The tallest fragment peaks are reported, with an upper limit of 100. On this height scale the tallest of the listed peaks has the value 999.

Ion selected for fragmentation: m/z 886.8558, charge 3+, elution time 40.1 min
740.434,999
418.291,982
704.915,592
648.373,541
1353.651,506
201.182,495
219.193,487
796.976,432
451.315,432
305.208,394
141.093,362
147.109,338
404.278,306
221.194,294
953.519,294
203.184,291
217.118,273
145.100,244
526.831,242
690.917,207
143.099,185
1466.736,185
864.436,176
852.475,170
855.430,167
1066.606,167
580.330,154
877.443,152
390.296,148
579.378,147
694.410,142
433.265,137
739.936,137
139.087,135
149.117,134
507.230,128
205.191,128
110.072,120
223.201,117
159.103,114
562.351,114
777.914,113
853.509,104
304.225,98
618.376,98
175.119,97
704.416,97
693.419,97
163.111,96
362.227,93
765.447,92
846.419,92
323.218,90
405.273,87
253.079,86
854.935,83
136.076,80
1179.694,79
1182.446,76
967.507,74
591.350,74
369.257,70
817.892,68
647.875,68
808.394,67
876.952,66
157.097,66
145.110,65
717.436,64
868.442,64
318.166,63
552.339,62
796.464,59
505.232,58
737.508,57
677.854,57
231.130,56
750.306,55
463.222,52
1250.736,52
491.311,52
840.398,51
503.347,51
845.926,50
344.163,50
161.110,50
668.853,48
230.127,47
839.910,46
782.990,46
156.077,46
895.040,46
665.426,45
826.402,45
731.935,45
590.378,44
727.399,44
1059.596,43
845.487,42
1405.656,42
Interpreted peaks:
| m/z | ion |
|---|---|
| 451.315 | y(1) |
| 579.378 | y(2) |
| 694.410 | y(3) |
| 765.447 | y(4) |
| 852.475 | y(5) |
| 953.519 | y(6) |
| 1066.606 | y(7) |
| 1179.694 | y(8) |
| 1250.736 | y(9) |
| 737.508 | b(1) |
| 369.257 | b(1)²⁺ |
| 526.831 | b(4)²⁺ |
| 591.350 | b(5)²⁺ |
| 648.373 | b(6)²⁺ |
| 704.915 | b(7)²⁺ |
| 740.434 | b(8)²⁺ |
| 796.976 | b(9)²⁺ |
| 853.509 | b(10)²⁺ |
| 562.351 | y(2)-NH3 |
| 731.935 | b(8)-NH3²⁺ |
| 895.040 | b(11)-H2O²⁺ |
Best candidate: (+304.21)-K(+304.21)LSDENLALITSADQK(+304.21)
Match probability: 99%
Modifications: an iTRAQ 8-plex tag on the N-terminus, an iTRAQ 8-plex tag on K1 and an iTRAQ 8-plex tag on K16
Formula: C95[13C]21H200N29[15N]3O37
Theoretical neutral mass: 2657.5368 Da
Error: +3.3 ppm
Intensity explained: 31%
Backbone bonds with an ion: 13 of 15
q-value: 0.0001
Specificity: one end was not made by the enzyme
Order not shown by the fragments: L2-D4

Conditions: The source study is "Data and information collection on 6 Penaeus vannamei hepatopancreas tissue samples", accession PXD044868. Taxon: Penaeus vannamei. The sample: material: hepatopancreas; treatment: white spot syndrome virus infection; time: 12 h post infection. Protein digestion was performed with trypsin. The mass spectrometer used for acquisition was Q Exactive HF.